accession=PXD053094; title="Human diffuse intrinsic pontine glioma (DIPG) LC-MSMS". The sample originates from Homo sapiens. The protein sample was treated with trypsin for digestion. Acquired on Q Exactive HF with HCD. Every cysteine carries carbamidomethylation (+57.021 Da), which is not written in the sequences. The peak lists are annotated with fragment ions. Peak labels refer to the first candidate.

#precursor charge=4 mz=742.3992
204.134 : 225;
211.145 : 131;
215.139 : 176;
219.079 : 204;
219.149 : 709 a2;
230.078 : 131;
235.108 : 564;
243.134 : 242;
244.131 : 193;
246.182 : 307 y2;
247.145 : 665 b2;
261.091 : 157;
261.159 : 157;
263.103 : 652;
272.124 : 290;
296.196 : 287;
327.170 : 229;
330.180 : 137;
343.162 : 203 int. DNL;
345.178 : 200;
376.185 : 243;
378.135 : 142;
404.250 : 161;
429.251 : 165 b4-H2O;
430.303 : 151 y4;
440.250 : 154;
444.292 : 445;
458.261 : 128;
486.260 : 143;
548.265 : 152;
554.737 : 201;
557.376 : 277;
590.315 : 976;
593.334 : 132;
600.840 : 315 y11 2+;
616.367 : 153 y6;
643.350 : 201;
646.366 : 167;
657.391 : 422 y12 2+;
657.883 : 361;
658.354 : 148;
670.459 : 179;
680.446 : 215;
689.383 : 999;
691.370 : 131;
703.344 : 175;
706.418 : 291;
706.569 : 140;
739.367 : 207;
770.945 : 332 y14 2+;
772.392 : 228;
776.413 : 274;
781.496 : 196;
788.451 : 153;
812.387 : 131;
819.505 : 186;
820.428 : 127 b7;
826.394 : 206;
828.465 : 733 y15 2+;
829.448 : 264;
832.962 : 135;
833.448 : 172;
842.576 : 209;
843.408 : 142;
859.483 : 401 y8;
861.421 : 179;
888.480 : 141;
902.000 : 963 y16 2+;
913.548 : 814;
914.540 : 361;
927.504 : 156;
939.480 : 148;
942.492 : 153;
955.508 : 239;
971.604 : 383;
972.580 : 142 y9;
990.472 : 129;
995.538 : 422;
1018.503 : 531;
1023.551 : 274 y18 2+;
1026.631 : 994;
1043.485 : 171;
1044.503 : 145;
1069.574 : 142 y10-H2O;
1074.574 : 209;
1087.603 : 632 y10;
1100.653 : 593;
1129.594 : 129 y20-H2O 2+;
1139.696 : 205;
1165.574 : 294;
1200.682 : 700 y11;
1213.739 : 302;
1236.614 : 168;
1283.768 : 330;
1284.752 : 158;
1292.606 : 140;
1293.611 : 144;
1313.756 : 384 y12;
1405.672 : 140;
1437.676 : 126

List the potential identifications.
VFLSLMETGWFDNLLLDIDKADAIVK
Reliability: confident, 99%

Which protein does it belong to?
Serrate RNA effector molecule homolog (SRRT, Q9BXP5), residues 223 to 248.

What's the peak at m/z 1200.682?
m/z 1200.682 is due to y11, that is, the last 11 residues (LDIDKADAIVK), charge 1+.

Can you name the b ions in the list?
b2 and b7.

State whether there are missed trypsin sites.
1, after K20.